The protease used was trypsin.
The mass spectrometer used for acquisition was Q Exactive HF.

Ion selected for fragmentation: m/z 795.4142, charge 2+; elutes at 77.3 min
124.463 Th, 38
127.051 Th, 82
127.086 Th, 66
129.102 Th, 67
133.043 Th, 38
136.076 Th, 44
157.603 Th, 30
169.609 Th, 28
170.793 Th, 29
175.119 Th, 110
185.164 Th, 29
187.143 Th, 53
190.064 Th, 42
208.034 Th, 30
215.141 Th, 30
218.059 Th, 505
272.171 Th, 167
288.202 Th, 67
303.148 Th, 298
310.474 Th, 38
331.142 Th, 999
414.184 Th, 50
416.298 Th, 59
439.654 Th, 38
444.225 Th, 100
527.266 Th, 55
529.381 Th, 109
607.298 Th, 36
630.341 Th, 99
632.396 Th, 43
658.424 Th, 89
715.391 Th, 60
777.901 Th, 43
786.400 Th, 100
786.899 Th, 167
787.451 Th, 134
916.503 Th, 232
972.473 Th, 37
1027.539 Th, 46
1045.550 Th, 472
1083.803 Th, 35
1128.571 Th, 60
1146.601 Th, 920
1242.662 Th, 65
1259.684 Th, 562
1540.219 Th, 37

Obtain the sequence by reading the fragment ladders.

Precursor m/z = 795.4142, charge = 2+, neutral mass = 1588.814 Da.

y ions, from the C-terminus, starting at water plus a proton (19.018):
y1 175.119: +156.101 = R
y2 288.202: +113.083 = L/I
y3 416.298: +128.096 = K
y4 529.381: +113.083 = L/I
y5 658.424: +129.043 = E
y7 916.503: +258.079 = maybe E + E
y8 1045.550: +129.047 = E
y9 1146.601: +101.051 = T
y10 1259.684: +113.083 = L/I
Spacing between the final y ion and MH+: 330.14 = a gap of unknown composition

b ladder, starting at 1.007 for a proton, read from the N-terminus:
b2 218.059: +217.052 = a gap that fits C(+57.02) + G (order open)
b3 331.142: +113.083 = L/I
b4 444.225: +113.083 = L/I

What the steps support is {217.052}LLTE{258.079}ELKLR; they leave the rest open. L is written for L/I.

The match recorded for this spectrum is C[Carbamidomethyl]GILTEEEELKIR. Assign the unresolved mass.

C[Carbamidomethyl]G weighs 217.052, for the gap of 217.052.
EE weighs 258.085, for the gap of 258.079.
Whole peptide: calculated 1588.813 Da, measured 1588.814.

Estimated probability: 99%
Fragment ions: 175.119 [y1] | 288.202 [y2] | 416.298 [y3] | 529.381 [y4] | 658.424 [y5] | 916.503 [y7] | 1045.550 [y8] | 1146.601 [y9] | 1259.684 [y10] | 630.341 [y10(2+)] | 715.391 [y12(2+)] | 218.059 [b2] | 331.142 [b3] | 444.225 [b4] | 1027.539 [y8-18] | 1242.662 [y10-17] | 527.266 [b5-18] | 133.043 [a1] | 190.064 [a2] | 303.148 [a3] | 786.400 [parent-18(2+)] | 786.899 [parent-17(2+)] | 187.143 [internal LT-28] | 215.141 [internal LT]